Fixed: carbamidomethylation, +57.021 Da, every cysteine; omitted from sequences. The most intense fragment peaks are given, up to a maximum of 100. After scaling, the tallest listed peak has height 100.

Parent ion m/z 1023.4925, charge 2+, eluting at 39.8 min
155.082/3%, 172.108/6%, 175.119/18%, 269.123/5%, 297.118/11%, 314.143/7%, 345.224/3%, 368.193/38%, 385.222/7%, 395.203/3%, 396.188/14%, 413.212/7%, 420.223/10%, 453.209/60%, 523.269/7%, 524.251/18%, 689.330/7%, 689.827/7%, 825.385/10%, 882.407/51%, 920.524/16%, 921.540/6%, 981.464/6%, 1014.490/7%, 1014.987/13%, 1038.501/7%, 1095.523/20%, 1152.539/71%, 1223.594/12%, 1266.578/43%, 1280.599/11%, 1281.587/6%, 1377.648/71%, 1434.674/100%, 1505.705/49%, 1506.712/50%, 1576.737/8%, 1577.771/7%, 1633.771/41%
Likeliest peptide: QAGGVGAAGPGAGGGVGGGGAYSSAR
Estimated confidence: confident
Modified residues: none | Precursor error: +1.5 ppm | Explained intensity: 85% | Order not shown by the fragments: Q1-G4, G18-Y22, S23-A25
Matched peaks: 1434.67 y_18, 1377.65 y_17, 1152.54 y_14, 453.21 b_6-NH3, 882.41 y_10, 1506.71 y_19 iso1, 1505.71 y_19, 1633.77 y_21, 1095.52 y_13, 524.25 b_7-NH3, 175.12 y_1, 396.19 b_5-NH3, 1014.99 precursor-NH3++, 1223.59 y_15, 1280.60 y_16, 297.12 b_4-NH3, 420.22 y_4, 825.39 y_9, 1576.74 y_20, 385.22 a_5, 689.83 y_17++ iso1, 413.21 b_5, 523.27 b_7-H2O, 1014.49 precursor-H2O++, 689.33 y_17++, 1038.50 y_12, 314.14 b_4, 172.11 a_2, 981.46 y_11, 155.08 internal GP, 395.20 b_5-H2O

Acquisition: The sample material stems from Arabidopsis thaliana. Recorded for this sample: strain: Col-0; material: roots; treatment: naphthyl acetic acid; dose: 5 µM; time: 3 days after treatment (17 days growth); medium: 0.3x Murashige and Skoog, 1% sucrose, liquid; extract: anti-GFP co-immunoprecipitation of crosslinked microsomes. Protease for the digest: trypsin. The instrument used was Q Exactive.